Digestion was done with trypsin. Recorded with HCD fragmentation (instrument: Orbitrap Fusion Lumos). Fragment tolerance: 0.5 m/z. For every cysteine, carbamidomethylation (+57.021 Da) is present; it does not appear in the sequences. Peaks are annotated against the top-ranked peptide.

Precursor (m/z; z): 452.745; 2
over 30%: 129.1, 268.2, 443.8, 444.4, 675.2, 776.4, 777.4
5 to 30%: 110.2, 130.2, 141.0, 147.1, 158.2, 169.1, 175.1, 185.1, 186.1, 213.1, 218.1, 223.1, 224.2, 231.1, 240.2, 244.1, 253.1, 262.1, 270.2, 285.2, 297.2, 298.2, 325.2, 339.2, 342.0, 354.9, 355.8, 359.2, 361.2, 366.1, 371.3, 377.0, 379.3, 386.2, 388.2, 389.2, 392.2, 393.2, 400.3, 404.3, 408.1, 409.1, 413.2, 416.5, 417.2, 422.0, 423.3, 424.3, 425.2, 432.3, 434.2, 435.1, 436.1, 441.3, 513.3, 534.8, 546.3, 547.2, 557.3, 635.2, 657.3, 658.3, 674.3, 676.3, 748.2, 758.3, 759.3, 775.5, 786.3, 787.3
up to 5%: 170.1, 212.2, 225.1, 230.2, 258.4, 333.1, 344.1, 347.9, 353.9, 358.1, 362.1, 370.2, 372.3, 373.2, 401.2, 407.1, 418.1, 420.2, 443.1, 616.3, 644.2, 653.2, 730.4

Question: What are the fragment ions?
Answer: y7 776.4 | y6 675.2 | y7 iso1 777.4 | precursor-H2O(2+) 443.8 | y5 546.3 | y6 iso1 676.3 | y1 175.1 | y3 361.2 | y6-NH3 658.3 | y4 432.3 | b3 359.2 | b2-NH3 213.1 | y5 iso1 547.2 | y2 262.1 | y2-H2O 244.1 | b2 230.2 | b7 730.4 | b2-H2O 212.2

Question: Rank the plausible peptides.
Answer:
#1 KTENAVSR	near certain, 99%

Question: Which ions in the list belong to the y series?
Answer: y1, y2, y3, y4, y5, y6 and y7.